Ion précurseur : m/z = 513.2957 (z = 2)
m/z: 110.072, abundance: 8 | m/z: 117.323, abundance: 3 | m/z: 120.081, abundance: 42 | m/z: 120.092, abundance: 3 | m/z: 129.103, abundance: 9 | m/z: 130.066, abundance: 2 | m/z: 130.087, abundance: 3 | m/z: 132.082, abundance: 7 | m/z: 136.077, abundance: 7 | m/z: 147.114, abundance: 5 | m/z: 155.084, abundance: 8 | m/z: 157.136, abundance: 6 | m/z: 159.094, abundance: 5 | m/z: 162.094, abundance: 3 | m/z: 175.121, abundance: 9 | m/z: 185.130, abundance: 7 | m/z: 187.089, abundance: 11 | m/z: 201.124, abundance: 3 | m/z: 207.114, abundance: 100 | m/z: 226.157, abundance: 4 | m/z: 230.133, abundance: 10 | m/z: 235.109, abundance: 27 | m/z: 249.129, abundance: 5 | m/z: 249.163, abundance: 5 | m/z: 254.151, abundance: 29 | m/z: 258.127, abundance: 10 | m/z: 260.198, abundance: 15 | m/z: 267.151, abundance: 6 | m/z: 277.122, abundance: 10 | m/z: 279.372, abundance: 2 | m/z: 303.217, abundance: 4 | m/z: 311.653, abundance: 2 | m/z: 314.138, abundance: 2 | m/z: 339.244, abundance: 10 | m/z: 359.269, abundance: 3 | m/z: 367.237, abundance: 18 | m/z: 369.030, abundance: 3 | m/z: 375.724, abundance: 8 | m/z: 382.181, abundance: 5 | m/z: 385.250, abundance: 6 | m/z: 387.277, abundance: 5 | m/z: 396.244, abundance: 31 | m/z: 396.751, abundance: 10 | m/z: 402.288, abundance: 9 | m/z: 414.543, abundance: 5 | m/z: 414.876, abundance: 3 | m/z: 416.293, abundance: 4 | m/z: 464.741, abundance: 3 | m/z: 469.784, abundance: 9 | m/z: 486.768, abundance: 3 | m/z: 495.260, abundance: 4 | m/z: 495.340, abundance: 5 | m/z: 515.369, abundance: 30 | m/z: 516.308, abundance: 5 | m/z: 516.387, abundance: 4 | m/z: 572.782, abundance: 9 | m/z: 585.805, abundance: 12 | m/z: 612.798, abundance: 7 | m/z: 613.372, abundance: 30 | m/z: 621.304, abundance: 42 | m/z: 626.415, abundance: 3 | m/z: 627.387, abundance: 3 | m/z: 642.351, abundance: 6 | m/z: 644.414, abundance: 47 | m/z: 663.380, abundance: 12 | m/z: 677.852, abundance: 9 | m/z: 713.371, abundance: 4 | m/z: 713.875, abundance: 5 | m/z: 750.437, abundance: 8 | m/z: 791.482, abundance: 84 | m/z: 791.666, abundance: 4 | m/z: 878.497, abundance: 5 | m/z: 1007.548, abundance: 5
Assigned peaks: 147.114: y1, 303.217: y2, 402.288: y3, 515.369: y4, 644.414: y5, 791.482: y6, 396.244: y6^2, 469.784: y7^2, 235.109: b2, 382.181: b3, 129.103: y1-H2O, 130.087: y1-NH3, 627.387: y5-NH3, 207.114: a2, 277.122: internal FE, 120.081: immonium F
Putative peptide: SFFELVRK
Probability correct: 0.99
Modified residues: none
Chemical formula: C49H76N12O12
Error: +6.1 ppm
Intensity explained: 49%
Bonds covered: 7 of 7
Source protein: Beta sliding clamp (C3Y92_00010, A0A4P6HEX7)
Location: 73-80

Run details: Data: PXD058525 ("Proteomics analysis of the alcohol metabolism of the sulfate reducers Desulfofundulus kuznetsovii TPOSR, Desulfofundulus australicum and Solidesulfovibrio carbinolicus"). Label-free proteomics of sulfate-reducing bacteria grown on different alcohols as electron donors, with lactate as a non-alcohol control, to identify the alcohol dehydrogenases and aldehyde oxidoreductases used. Desulfofundulus kuznetsovii TPOSR was grown on methanol, ethanol, propanediols, butanol, pentanol and heptanol, with and without cobalt and vitamin B12. Desulfofundulus australicum and Solidesulfovibrio carbinolicus were grown on methanol, ethanol and lactate, in biological triplicates. Proteins were subjected to digestion with trypsin. How were the spectra acquired? On Orbitrap Exploris 480, using HCD.